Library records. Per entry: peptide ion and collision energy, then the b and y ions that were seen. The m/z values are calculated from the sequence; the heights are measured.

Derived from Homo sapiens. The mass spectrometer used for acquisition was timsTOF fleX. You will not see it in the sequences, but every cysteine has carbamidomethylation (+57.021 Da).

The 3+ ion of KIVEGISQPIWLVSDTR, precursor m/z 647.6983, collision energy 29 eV
	pk 727.435 14.1 [b7]
	pk 855.493 100.0 [b8]
	pk 876.457 15.5 [y7]
	pk 952.546 32.4 [b9]
	pk 989.541 36.6 [y8]
	pk 1065.630 36.6 [b10]
	pk 1086.594 16.9 [y9]

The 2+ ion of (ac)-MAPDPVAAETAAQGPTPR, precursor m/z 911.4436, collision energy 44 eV
	pk 795.371 19.2 [b8]
	pk 898.474 28.9 [y9]
	pk 924.413 23.1 [b9]
	pk 1027.517 44.2 [y10]
	pk 1096.498 100.0 [b11]
	pk 1098.554 75.0 [y11]
	pk 1169.591 94.2 [y12]

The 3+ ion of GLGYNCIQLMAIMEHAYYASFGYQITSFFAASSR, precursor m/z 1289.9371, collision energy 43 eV
	pk 870.423 100.0 [y16 2+]
	pk 973.474 33.8 [y9]
	pk 983.455 74.0 [b17 2+]
	pk 1086.558 74.0 [y10]
	pk 1144.021 77.9 [b20 2+]

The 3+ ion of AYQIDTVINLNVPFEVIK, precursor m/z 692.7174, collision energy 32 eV
	pk 692.325 10.2 [b6]
	pk 904.477 100.0 [b8]
	pk 945.540 45.8 [y8]
	pk 1018.520 78.0 [b9]
	pk 1058.625 44.1 [y9]
	pk 1131.604 50.0 [b10]
	pk 1172.667 18.6 [y10]